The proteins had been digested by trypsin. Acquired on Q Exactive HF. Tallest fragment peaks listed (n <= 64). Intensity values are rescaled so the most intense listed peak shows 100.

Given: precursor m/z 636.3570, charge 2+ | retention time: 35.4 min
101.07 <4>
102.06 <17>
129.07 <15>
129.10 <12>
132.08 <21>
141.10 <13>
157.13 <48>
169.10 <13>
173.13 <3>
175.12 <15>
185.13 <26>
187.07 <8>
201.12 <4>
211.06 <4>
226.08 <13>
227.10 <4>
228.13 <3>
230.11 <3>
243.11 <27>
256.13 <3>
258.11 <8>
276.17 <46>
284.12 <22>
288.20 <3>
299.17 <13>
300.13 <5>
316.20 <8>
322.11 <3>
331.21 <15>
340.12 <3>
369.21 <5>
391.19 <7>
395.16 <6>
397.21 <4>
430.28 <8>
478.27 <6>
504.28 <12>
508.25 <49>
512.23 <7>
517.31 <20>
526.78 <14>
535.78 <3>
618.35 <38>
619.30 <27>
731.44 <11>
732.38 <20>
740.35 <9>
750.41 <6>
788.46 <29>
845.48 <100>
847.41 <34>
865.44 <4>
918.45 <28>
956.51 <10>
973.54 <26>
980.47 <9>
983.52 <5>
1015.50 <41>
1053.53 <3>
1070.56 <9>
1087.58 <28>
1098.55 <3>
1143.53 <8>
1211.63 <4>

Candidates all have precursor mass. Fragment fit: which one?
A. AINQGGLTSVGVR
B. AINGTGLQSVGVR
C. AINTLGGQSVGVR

Final answer: A, AINQGGLTSVGVR. Count of matched b and y ions: 12 for A, 8 for B and 8 for C.

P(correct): 0.99
Fragment assignments:
- 101.07: Imm-Q
- 157.13: a2
- 175.12: y1
- 185.13: b2
- 228.13: int(IN)
- 243.11: int(NQ)
- 299.17: b3
- 300.13: int(NQG)
- 331.21: y3
- 430.28: y4
- 478.27: y10-H2O^2
- 517.31: y5
- 535.78: y11-NH3^2
- 618.35: y6
- 731.44: y7
- 788.46: y8
- 845.48: y9
- 956.51: y10-NH3
- 973.54: y10
- 1070.56: y11-NH3
- 1087.58: y11
Likely also present: AGEPADIDIDTR/2 at m/z 636.81, with b2 129.07, b3 258.11, y2 276.17, y3 391.19, y4 504.28, y5 619.30, y6 732.38, y7 847.41, y8 918.45, y9 1015.50